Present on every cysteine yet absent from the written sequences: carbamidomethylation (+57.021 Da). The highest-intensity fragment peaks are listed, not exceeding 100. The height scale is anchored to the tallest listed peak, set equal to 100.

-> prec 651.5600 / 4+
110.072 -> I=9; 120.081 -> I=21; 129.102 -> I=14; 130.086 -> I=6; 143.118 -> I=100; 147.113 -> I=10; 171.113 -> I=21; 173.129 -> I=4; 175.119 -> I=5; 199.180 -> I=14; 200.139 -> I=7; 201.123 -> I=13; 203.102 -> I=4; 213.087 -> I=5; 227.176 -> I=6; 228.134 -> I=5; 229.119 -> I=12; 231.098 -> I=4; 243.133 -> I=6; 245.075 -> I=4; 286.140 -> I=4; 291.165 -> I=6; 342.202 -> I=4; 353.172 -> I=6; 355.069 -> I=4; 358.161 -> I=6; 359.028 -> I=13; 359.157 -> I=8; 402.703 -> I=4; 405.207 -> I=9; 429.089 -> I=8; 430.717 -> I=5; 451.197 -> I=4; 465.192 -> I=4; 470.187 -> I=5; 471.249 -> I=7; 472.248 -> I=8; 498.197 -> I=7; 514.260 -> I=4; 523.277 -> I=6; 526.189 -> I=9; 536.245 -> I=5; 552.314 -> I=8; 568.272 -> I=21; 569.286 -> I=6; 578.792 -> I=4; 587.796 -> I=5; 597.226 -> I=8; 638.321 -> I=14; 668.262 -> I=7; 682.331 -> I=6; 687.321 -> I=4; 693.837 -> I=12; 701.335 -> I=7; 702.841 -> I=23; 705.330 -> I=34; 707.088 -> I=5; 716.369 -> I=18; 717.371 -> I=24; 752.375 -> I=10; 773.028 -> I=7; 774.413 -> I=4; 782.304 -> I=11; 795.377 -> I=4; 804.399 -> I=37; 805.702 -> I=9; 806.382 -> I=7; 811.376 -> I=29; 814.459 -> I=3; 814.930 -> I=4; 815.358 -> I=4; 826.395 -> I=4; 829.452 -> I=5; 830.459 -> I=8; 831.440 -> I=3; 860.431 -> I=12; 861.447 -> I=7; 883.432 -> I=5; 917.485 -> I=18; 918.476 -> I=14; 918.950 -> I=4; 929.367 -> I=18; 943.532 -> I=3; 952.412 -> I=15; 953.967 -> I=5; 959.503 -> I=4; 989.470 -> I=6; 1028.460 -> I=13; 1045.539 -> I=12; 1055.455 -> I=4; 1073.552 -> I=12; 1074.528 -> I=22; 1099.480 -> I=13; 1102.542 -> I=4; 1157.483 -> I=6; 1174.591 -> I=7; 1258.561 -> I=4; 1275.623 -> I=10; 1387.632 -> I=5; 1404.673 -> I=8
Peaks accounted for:
ion	m/z
Imm-H	110.072
Imm-F	120.081
y1-H2O	129.102
y1-NH3	130.086
a2	143.118
y1	147.113
b2	171.113
int. ID-CO	201.123
int. ET-CO	203.102
int. ET-H2O	213.087
int. ID	229.119
int. ET	231.098
b3	286.140
y3	291.165
y6++	353.172
int. TEQ	359.157
y7++	402.703
y4	405.207
y9++	523.277
y5	568.272
y10-H2O++	578.792
y10++	587.796
y11++	638.321
y6-H2O	687.321
y12-H2O++	693.837
y12++	702.841
y6	705.330
y13++	752.375
y21+++	773.028
y7	804.399
y22+++	811.376
y8	917.485
b10	952.412
y17++	953.967
y9	1045.539
b11	1099.480
y10	1174.591
y11	1275.623
y12	1404.673
Interpretation: GIDSEGHAANFVETEQIVHYNGSK at M+1
Match confidence: 90%
Modified residues: none
Theoretical neutral mass: 2601.2096 Da
Intensity explained: 55%
Source protein: Phosphatidylinositol-3-phosphatase SAC1 (SACM1L, Q9NTJ5)
Residues: 227-250
Precursor neutral mass: 2602.211 Da (M+1 peak)
Order not shown by the fragments: G1-I2, S4-H7, A8-N10, G22-S23

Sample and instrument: Organism: Homo sapiens. Digested with trypsin. Fragmentation was done with HCD.